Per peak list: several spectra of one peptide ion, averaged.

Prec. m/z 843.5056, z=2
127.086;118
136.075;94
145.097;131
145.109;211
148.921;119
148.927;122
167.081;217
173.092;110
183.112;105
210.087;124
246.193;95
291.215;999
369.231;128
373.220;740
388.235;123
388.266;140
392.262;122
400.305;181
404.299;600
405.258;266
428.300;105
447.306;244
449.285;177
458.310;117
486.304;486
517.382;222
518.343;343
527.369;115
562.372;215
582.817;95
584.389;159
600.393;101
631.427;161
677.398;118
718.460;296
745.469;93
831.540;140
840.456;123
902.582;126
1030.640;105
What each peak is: 291.215 [y1 +K[+144.1021]], 405.258 [y2 +N], 518.343 [y3 +L], 631.427 [y4 +I], 745.469 [y5 +N], 373.220 [b2 +[+144.1021]-LD], 486.304 [b3 +I], 388.235 [y2-NH3], 458.310 [a3], 145.109 [tag ion]
Peptide: [+144.1021]-LDILINDNILNK[+144.1021] (99%)
Elemental formula: C70[13C]6H132N18[15N]2O22 | Calculated monoisotopic mass: 1684.9967 Da | Share of listed intensity explained: 43% | Cleavages seen: 7 of 11 | Order taken from the database: L1-D2, L4-D7

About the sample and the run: Origin (species): Plasmodium falciparum. The experiment used HCD for fragmentation.